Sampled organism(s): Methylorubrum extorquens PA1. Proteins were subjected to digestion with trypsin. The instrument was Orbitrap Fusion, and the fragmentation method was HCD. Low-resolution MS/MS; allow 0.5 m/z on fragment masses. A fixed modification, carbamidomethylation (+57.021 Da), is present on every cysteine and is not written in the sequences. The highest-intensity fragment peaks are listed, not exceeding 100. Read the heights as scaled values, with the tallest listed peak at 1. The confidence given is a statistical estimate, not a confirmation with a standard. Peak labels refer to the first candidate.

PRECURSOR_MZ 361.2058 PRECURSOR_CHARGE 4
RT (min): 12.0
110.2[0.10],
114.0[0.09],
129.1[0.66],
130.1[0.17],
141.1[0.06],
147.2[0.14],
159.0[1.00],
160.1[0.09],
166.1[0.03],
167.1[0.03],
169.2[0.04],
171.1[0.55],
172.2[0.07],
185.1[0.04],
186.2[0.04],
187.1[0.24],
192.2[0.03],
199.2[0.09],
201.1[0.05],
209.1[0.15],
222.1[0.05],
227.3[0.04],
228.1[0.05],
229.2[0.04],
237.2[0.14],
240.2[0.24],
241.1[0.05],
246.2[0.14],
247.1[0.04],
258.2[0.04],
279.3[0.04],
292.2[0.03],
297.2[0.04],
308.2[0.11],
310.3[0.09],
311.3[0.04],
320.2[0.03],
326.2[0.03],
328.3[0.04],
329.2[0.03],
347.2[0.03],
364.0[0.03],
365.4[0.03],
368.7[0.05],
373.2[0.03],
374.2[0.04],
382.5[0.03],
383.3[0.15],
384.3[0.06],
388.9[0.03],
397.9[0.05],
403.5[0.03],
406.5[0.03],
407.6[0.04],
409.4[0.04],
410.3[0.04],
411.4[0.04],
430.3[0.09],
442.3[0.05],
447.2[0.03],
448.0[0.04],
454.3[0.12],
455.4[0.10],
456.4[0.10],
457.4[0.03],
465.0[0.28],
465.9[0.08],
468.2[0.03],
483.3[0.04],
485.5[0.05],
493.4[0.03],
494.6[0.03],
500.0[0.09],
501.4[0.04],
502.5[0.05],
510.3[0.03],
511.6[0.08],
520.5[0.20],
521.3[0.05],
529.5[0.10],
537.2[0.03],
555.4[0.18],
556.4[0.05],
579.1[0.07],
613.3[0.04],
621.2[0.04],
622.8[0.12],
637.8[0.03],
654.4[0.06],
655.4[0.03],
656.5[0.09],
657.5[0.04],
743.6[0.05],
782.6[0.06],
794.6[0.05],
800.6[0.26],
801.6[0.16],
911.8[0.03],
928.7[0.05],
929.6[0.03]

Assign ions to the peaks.
147.2: y1 +K; 246.2: y2 +V; 383.3: y3 +H; 454.3: y4 +A; 555.4: y5 +T; 656.5: y6 +T; 743.6: y7 +S; 800.6: y8 +G; 928.7: y9 +K; 465.0: y9^2; 529.5: y10^2 +E; 622.8: y12^2 +SV; 199.2: b2 +VV; 129.1: y1-H2O; 520.5: y10-H2O^2; 171.1: a2; 110.2: immonium H; 556.4: y5 M+1; 657.5: y6 M+1; 801.6: y8 M+1; 929.6: y9 M+1

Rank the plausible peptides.
* VVSVEKGSTTAHVK, very strong

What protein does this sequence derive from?
Molybdenum-pterin binding protein (BK022_02845, A0A1S1PBG1), residues 13 to 26.

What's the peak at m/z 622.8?
Ion y12^2 is the peak at m/z 622.8: the last 12 residues (SVEKGSTTAHVK), charge 2+.

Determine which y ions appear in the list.
y1, y2, y3, y4, y5, y6, y7, y8, y9, y10 and y12.

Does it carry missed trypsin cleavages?
After K6; 1 in total.